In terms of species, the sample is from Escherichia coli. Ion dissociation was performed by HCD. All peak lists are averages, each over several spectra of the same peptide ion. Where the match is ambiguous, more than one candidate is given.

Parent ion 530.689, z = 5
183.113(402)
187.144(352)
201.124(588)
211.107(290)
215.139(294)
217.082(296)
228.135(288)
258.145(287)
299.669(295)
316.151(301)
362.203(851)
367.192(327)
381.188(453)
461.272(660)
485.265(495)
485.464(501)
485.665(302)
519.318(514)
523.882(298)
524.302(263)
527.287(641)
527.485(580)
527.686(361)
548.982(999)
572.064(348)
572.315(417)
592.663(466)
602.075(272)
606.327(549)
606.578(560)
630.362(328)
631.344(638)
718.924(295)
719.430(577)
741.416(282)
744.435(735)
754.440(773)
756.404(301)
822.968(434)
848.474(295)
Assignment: LNHSATHLMHAALRQVLGTHVSQK
Assignment confidence: 90%
Modified residues: none; Monoisotopic mass: 2648.4082 Da; Explained intensity: 54%; Protein's organism: Escherichia coli; Stretches of unproven order: L1-N2, H3-H7, A12-L17, G18-T19, S22-K24
Assigned peaks: 211.107 -> b_2-NH3+, 228.135 -> b_2+, 258.145 -> y_2-NH3+, 299.669 -> y_5++, 362.203 -> y_3+, 381.188 -> b_7++, 461.272 -> y_4+, 485.265 -> y_22^5, 485.464 -> y_22^5 M+1, 485.665 -> y_22^5 M+2, 527.287 -> prec-NH3^5, 527.485 -> prec-NH3^5 M+1, 527.686 -> prec-NH3^5 M+2, 548.982 -> y_15+++, 592.663 -> y_16+++, 630.362 -> y_17+++, 718.924 -> y_13++, 754.440 -> y_14++, 756.404 -> y_7+, 822.968 -> y_15++